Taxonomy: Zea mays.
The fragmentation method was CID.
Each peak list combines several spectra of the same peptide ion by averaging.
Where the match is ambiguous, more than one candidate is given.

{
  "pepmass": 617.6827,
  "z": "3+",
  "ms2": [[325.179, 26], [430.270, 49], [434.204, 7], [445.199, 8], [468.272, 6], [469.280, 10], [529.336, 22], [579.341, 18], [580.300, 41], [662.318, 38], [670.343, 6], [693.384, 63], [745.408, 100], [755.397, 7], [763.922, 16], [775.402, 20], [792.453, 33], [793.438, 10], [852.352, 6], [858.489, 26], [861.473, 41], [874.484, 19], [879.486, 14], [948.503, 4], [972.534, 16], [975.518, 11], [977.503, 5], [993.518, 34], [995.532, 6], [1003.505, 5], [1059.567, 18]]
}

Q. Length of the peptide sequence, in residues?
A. 18 amino acid residues.

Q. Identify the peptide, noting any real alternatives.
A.
1. NPLPSALVSNLESVLAAR [99%]

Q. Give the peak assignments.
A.
y4: 430.27
y5 +V: 529.34
y7 +ES: 745.41
y8 +L: 858.49
y9 +N: 972.53
y10 +S: 1059.57
y15++: 763.92
b3 +NPL: 325.18
b6 +PSA: 580.30
b7 +L: 693.38
b8 +V: 792.45
b9 +S: 879.49
b10 +N: 993.52
y15-NH3++: 755.40
b9-H2O: 861.47
b10-H2O: 975.52
internal PSALV: 468.27
internal PLPSAL: 579.34

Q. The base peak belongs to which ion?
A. Assignment for m/z 745.408: y7, i.e. the last 7 residues (ESVLAAR), charge 1+.

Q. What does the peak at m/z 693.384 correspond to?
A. At m/z 693.384 the ion is b7, which denotes the first 7 residues (NPLPSAL), charge 1+.

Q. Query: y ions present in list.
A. y4, y5, y7, y8, y9, y10 and y15.

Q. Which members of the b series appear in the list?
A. b3, b6, b7, b8, b9 and b10.